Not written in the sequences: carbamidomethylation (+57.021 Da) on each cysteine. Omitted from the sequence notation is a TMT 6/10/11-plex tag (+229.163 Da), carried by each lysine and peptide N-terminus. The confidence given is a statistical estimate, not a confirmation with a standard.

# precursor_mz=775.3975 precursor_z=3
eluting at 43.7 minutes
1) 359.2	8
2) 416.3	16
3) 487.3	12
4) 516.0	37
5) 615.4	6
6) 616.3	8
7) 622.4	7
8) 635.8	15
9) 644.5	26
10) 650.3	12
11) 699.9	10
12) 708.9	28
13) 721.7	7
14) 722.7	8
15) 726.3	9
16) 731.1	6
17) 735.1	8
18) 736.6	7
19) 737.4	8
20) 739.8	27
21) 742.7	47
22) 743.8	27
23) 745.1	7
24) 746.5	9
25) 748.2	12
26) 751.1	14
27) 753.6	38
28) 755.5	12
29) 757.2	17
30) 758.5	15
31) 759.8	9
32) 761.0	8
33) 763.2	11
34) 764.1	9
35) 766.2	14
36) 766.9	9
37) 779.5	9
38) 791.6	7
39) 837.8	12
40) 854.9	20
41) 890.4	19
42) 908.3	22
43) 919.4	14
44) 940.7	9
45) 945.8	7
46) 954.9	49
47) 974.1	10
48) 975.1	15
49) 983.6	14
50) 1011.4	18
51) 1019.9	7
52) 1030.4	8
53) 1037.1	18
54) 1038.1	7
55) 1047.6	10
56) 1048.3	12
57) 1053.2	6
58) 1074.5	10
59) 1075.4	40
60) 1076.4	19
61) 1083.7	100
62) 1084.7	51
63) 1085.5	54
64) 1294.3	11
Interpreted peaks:
m/z 416.3: y(3)
m/z 616.3: y(5)
m/z 1030.4: y(7)
m/z 644.5: y(9)²⁺
m/z 708.9: y(10)²⁺
m/z 837.8: y(12)²⁺
m/z 919.4: y(13)²⁺
m/z 983.6: y(14)²⁺
m/z 359.2: b(1)
m/z 650.3: b(3)
m/z 908.3: b(5)
m/z 1294.3: b(8)
m/z 854.9: b(10)²⁺
m/z 954.9: b(12)²⁺
m/z 1011.4: b(13)²⁺
m/z 1075.4: b(14)²⁺
m/z 699.9: y(10)-H2O²⁺
m/z 945.8: b(12)-H2O²⁺
m/z 622.4: a(3)
m/z 487.3: b(2) or y(6)²⁺
m/z 516.0: y(7)²⁺ or y(11)³⁺
m/z 890.4: b(11)²⁺ or b(5)-H2O
ID: EQYEEEQEGKAELQR, probability 99%
Formula: C93[13C]8H160N24[15N]2O36; Calculated monoisotopic mass: 2323.1698 Da; Mass error: +0.4 ppm; Explained intensity: 36%; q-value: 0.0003; Neutral mass: 2323.171 Da; Order not fixed by the main ion series: Q7-E8, G9-K10, A11-E12

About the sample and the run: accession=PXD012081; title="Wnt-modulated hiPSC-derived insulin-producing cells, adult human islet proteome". Biological source: Homo sapiens. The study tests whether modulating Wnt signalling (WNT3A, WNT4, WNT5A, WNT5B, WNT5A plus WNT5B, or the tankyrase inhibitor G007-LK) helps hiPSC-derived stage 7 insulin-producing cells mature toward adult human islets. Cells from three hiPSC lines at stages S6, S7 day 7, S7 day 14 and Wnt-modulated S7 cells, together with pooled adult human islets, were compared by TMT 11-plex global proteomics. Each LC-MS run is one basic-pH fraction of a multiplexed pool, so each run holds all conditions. The sample: run type: fraction series; material: hiPSC-derived pancreatic endocrine cells and adult pancreatic islets (mixed in TMT pool); extract: basic pH reversed-phase peptide fraction. Cleaved with trypsin. Spectra were acquired by CID fragmentation; the instrument was Orbitrap Fusion. Expect fragment mass errors of up to 0.5 m/z.